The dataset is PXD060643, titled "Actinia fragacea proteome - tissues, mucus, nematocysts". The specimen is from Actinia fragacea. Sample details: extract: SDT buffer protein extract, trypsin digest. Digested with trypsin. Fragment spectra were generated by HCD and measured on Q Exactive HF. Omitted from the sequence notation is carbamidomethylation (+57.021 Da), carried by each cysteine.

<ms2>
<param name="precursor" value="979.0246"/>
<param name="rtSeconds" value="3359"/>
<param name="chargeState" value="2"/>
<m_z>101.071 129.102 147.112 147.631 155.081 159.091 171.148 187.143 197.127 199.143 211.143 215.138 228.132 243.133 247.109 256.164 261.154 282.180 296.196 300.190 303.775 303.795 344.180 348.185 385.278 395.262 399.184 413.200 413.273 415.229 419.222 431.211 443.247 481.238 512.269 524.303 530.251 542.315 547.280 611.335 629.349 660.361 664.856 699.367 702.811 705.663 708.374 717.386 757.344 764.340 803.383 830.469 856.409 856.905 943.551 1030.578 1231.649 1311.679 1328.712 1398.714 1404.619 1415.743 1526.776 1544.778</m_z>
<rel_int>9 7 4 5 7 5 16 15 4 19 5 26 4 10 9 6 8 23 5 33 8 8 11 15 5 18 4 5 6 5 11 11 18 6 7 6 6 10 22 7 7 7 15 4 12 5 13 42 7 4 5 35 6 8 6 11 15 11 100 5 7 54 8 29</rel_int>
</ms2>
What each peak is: y1+ = 147.112, y2+ = 261.154, y3+ = 348.185, y4+ = 419.222, y5+ = 547.280, y6+ = 660.361, y7+ = 717.386, y8+ = 830.469, y9+ = 943.551, y10+ = 1030.578, y12+ = 1231.649, y13+ = 1328.712, y13++ = 664.856, y14+ = 1415.743, y14++ = 708.374, y15+ = 1544.778, b2+ = 199.143, b3+ = 300.190, b4+ = 413.273, b5+ = 542.315, b6+ = 629.349, y1-H2O+ = 129.102, y5-NH3+ = 530.251, y7-H2O+ = 699.367, y13-NH3+ = 1311.679, y14-NH3+ = 1398.714, y15-H2O+ = 1526.776, b3-H2O+ = 282.180, b4-H2O+ = 395.262, b5-H2O+ = 524.303, b6-H2O+ = 611.335, a2+ = 171.148, a4+ = 385.278, internal-TL-CO = 187.143, internal-TL-H2O = 197.127, internal-TL = 215.138, internal-LE = 243.133, internal-TLE = 344.180, internal-TLES = 431.211, internal-VTLE = 443.247, Q immonium = 101.071
Peptide: VVTLESPSNSILGLQASNK (high, 90%)
Molecular formula: C84H145N23O30; Monoisotopic mass: 1956.0528 Da; Precursor mass error: -9.3 ppm; Backbone bonds with an ion: 16 of 18; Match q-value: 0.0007; Precursor neutral mass: 1956.035 Da